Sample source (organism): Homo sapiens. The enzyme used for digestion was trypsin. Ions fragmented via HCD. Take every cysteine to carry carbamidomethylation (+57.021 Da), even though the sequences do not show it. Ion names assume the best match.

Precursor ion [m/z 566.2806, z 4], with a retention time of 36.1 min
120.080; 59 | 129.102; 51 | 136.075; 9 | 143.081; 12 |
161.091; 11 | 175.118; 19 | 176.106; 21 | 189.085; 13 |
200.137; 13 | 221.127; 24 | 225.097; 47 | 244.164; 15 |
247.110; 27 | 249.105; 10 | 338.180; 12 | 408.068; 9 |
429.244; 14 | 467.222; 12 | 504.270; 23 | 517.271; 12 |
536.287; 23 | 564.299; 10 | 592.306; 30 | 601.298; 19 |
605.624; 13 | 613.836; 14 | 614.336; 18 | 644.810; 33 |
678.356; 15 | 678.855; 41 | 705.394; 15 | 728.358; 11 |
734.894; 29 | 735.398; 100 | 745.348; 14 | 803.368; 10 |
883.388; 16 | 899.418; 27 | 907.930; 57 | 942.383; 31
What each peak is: y1 at 175.12; y4 at 517.27; y10 2+ at 601.30; y11 2+ at 644.81; y13 2+ at 745.35; y16 2+ at 907.93; y16 3+ at 605.62; y6-NH3 at 728.36; y16-NH3 2+ at 899.42; a2 at 221.13; imm F at 120.08
Peptide matches:
1) FTAKPLDSNSGERNDLNLDR: 0.90
Molecular formula: C94H152N30O35
Error: -4.6 ppm
Bond coverage: 6 of 19
Protein: DDB1- and CUL4-associated factor 6 (DCAF6, Q58WW2)
Organism: Homo sapiens
Precursor neutral mass: 2261.093 Da